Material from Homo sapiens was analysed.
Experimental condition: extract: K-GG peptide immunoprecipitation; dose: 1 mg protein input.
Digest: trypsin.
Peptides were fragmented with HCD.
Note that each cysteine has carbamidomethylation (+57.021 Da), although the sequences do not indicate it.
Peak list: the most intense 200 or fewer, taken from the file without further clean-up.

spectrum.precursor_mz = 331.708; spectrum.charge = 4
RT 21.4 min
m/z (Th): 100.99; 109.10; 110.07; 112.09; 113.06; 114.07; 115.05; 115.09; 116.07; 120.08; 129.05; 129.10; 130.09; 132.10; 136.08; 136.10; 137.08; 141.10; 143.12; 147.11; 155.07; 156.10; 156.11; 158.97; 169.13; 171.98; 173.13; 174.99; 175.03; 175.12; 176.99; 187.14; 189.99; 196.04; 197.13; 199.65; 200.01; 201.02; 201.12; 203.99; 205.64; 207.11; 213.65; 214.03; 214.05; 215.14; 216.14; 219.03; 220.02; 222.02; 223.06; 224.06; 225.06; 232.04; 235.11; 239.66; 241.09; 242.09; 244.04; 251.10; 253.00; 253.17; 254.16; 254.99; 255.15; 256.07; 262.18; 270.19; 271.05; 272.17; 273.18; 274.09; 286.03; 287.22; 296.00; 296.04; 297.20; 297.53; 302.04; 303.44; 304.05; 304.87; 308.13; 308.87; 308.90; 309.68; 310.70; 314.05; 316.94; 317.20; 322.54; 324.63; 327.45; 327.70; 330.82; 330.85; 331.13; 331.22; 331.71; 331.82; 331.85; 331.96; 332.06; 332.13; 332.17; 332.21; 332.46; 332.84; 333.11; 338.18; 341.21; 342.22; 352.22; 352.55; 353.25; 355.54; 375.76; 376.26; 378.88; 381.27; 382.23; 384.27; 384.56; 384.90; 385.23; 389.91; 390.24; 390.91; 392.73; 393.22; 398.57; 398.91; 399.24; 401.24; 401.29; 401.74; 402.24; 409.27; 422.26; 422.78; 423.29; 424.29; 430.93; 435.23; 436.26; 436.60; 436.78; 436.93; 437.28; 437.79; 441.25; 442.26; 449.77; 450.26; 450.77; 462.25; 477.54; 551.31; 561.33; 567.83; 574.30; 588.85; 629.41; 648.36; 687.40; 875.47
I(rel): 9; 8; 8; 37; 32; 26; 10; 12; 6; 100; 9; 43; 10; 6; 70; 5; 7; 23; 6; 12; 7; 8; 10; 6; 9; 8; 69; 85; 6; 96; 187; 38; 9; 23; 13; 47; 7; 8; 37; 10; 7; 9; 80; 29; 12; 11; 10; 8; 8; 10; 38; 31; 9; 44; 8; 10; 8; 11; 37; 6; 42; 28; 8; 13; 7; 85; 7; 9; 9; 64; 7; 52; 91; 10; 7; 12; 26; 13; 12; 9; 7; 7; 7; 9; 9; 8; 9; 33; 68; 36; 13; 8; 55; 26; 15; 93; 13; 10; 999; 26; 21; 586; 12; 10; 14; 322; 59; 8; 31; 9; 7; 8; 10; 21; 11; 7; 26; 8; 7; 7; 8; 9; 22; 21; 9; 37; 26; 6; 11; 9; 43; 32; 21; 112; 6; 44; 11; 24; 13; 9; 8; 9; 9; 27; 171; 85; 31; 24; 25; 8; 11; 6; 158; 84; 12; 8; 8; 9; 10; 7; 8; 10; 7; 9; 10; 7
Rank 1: LRRPPLRYPR (99%)
Mods: none
Elemental formula: C60H102N22O12
Matched intensity: 46%
Species: Homo sapiens
Precursor neutral mass: 1322.803 Da
Annotated peaks: 175.12 -> y1, 272.17 -> y2, 435.23 -> y3, 401.24 -> y6^2, 449.77 -> y7^2, 352.22 -> y8^3, 303.44 -> y9^4, 270.19 -> b2, 213.65 -> b3^2, 262.18 -> b4^2, 310.70 -> b5^2, 297.20 -> b7^3, 254.16 -> y2-H2O, 255.15 -> y2-NH3, 574.30 -> y4-NH3, 392.73 -> y6-NH3^2, 441.25 -> y7-NH3^2, 253.17 -> b2-NH3, 409.27 -> b3-NH3, 436.78 -> b7-NH3^2, 327.45 -> precursor-NH3^4, 331.71 -> precursor^4, 112.09 -> Imm-R-NH3, 136.08 -> Imm-Y, 137.08 -> Imm-Y isotope, 297.53 -> b7^3 isotope, 327.70 -> precursor-NH3^4 isotope, 331.96 -> precursor^4 isotope, 393.22 -> y6-NH3^2 isotope, 401.74 -> y6^2 isotope, 402.24 -> y6^2 2nd isotope, 450.26 -> y7^2 isotope, 450.77 -> y7^2 2nd isotope